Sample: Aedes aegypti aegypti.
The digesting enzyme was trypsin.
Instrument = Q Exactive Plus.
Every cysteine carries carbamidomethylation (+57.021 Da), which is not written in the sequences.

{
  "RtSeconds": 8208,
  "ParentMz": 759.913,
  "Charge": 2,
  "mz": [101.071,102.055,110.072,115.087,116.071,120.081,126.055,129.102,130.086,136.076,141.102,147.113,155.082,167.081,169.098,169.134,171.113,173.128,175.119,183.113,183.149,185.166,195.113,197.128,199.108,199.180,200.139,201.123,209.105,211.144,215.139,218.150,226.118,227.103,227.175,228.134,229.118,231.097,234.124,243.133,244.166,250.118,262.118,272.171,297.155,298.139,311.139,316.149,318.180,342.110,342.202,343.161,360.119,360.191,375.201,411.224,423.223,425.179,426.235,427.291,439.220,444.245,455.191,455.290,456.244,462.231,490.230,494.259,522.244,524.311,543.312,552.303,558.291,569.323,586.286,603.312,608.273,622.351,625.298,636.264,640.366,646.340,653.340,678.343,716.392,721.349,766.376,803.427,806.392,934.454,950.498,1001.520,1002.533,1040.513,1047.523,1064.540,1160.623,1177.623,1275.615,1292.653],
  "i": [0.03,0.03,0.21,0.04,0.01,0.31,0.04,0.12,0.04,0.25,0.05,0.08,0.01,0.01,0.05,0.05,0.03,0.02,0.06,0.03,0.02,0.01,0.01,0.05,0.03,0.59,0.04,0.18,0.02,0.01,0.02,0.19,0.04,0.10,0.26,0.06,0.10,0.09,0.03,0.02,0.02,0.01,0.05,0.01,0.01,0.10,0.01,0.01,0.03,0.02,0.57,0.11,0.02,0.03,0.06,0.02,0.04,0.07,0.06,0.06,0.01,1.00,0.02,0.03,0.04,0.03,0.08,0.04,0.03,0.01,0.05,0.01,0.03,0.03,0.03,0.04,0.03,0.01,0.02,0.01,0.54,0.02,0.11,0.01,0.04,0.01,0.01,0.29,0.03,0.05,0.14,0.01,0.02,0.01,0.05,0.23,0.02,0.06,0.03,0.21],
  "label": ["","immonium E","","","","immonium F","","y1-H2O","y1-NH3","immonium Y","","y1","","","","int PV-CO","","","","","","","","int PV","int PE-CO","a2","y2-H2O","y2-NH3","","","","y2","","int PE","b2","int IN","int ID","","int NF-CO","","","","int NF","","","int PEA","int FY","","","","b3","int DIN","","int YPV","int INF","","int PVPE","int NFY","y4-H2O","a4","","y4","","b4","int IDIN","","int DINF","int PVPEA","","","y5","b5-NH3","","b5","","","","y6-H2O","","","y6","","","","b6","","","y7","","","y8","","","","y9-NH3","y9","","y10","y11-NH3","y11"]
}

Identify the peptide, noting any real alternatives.
1) IIDINFYPVPEAK | confident

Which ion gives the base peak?
The peak at m/z 444.245 comes from y4, that is, the last 4 residues (PEAK), charge 1+.